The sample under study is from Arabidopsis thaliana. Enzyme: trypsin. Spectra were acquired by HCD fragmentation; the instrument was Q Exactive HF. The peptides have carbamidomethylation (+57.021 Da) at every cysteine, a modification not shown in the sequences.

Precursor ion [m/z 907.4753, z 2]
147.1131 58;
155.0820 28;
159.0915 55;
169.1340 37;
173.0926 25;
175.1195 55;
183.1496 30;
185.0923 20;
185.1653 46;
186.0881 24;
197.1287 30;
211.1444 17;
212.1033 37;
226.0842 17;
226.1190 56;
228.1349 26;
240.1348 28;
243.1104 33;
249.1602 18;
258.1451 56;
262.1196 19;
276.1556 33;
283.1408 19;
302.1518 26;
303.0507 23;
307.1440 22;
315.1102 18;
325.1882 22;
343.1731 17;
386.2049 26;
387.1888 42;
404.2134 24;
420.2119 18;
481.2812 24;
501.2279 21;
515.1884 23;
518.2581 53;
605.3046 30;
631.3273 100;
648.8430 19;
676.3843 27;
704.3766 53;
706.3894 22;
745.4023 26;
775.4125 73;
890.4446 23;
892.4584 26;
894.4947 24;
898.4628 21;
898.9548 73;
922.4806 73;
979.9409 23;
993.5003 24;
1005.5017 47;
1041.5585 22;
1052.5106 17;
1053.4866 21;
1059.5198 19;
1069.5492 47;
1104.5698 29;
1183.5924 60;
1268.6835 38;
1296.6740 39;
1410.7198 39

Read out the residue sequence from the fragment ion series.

Given a precursor m/z of 907.4753 and a charge of 2+, the neutral mass equals 1812.936 Da.

The y ions, taken from the C-terminus, build up from water plus a proton (19.018):
y1 147.1131: +128.0953 = K
y2 276.1556: +129.0425 = E
y3 404.2134: +128.0578 = Q
y4 518.2581: +114.0447 = N
y? 892.4584: +374.2003 = an unread stretch
Beyond the last y ion, up to the whole peptide (MH+): 921.48 = an unread stretch

b series, read from the N-terminus, starting from a proton (1.007):
b? 343.1731: +342.1658 = a mass that would fit R + W
b? 605.3046: +262.1315 = a mass that would fit V + Y
b? 704.3766: +99.0720 = V
b? 775.4125: +71.0359 = A
b? 922.4806: +147.0681 = F
b? 1069.5492: +147.0686 = F
b? 1183.5924: +114.0432 = N
b? 1296.6740: +113.0816 = L/I
b? 1410.7198: +114.0458 = N
MH+ minus water minus the last b ion: 385.21 = an unread stretch

Putting the steps together: {342.1658}{262.1315}VAFFNLNQEK. This is not a full sequence. Read L as L or I.

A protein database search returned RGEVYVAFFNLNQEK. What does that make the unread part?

RGE accounts for the 342.1658 gap (calc. 342.165).
VY accounts for the 262.1315 gap (calc. 262.132).
Calculated mass 1812.916 Da; observed 1812.936 Da.

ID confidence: fairly high
Identified fragments: y1 (147.1131) | int NL (228.1349) | int NQ (243.1104) | y2-H2O (258.1451) | int FN (262.1196) | y2 (276.1556) | b3 (343.1731) | y3-H2O (386.2049) | y3-NH3 (387.1888) | y3 (404.2134) | y4-NH3 (501.2279) | y4 (518.2581) | b5 (605.3046) | b11 2+ (648.8430) | a6 (676.3843) | b6 (704.3766) | b7 (775.4125) | y7 (892.4584) | precursor-H2O 2+ (898.4628) | precursor-NH3 2+ (898.9548) | b8 (922.4806) | a9 (1041.5585) | b9 (1069.5492) | b10 (1183.5924) | a11 (1268.6835) | b11 (1296.6740) | b12 (1410.7198)